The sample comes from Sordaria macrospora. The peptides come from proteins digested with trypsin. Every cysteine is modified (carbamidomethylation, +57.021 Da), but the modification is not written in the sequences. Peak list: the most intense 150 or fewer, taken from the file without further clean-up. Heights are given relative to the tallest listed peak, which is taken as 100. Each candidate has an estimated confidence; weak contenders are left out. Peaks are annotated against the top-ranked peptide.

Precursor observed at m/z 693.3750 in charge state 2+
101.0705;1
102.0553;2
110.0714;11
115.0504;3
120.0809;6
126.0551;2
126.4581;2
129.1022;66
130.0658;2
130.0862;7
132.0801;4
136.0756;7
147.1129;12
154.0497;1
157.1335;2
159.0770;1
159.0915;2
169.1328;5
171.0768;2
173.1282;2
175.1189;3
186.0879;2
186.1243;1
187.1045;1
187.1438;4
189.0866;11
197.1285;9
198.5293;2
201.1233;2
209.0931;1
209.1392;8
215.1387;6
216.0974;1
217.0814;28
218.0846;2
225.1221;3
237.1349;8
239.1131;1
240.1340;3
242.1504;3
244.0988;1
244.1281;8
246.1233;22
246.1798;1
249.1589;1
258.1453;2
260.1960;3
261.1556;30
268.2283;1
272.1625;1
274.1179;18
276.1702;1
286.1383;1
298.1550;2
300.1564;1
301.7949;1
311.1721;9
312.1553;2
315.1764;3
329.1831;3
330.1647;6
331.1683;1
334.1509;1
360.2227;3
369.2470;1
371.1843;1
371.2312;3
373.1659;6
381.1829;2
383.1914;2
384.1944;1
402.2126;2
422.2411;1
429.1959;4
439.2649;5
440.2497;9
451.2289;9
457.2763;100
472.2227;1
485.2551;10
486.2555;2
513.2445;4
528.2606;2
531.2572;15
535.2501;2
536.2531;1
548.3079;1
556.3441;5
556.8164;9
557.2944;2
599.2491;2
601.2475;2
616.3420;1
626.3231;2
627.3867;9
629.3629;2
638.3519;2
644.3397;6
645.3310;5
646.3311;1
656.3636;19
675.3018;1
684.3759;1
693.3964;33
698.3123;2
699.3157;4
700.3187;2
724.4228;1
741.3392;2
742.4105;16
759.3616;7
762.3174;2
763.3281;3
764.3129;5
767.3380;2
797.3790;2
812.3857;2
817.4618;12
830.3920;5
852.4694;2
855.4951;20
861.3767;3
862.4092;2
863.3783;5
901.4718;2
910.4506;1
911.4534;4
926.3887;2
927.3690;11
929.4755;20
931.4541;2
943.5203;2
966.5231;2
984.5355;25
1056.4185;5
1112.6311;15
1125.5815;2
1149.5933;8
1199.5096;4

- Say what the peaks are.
  147.11: y1
261.16: y2
360.22: y3
457.28: y4
556.34: y5
627.39: y6
742.41: y7
855.50: y8
984.54: y9
1112.63: y10
556.82: y10^2
274.12: b2
402.21: b3
531.26: b4
644.34: b5
759.36: b6
830.39: b7
929.48: b8
1125.58: b10
129.10: y1-H2O
130.09: y1-NH3
244.13: y2-NH3
439.26: y4-H2O
440.25: y4-NH3
966.52: y9-H2O
548.31: y10-NH3^2
513.24: b4-H2O
626.32: b5-H2O
371.18: b6-H2O^2
812.39: b7-H2O
911.45: b8-H2O
246.12: a2
616.34: a5
901.47: a8
684.38: precursor-H2O^2
169.13: int(VP-CO)
197.13: int(VP)
240.13: int(KE-H2O)
258.15: int(KE)
286.14: int(DAV)
300.16: int(LDA)
311.17: int(PVN)
371.23: int(KEL)
383.19: int(DAVP)
429.20: int(ELDA)
486.26: int(KELD)
102.06: E immonium
159.09: W immonium

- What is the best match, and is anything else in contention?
  SWKELDAVPVNK - firm
Probably mixed in: SELEYYSMM(ox)SK/2 at m/z 692.29, with b2 217.08, b3 330.16, y3 381.18, y5 599.25, y6 762.32